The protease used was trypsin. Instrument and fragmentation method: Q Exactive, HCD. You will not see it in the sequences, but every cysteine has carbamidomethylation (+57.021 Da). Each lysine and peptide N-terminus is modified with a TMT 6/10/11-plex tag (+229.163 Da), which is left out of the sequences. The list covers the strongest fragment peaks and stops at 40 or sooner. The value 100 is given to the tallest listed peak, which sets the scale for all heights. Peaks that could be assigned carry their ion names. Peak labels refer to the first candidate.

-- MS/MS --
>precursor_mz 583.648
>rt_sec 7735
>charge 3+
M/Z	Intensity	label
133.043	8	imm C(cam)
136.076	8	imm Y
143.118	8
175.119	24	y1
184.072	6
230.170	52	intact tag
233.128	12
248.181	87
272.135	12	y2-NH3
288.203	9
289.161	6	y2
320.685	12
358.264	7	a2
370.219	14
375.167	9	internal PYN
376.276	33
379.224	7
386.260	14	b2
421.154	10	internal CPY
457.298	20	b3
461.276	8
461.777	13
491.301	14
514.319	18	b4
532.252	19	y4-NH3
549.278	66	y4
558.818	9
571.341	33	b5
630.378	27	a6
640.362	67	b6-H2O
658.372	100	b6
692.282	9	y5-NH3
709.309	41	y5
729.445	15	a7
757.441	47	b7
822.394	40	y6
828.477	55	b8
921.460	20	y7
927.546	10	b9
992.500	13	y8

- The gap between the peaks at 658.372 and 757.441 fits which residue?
  The two peaks differ by 99.069; this matches valine (V), residue mass 99.068.

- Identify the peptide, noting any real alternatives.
  GVAGGSVAVLCPYNR 99%

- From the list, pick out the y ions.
  y1, y2, y4, y5, y6, y7 and y8.

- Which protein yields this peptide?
  Polymeric immunoglobulin receptor (PIGR, P01833), residues 361 to 375.

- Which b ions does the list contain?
  b2, b3, b4, b5, b6, b7, b8 and b9.

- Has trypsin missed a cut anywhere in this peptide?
  No missed sites.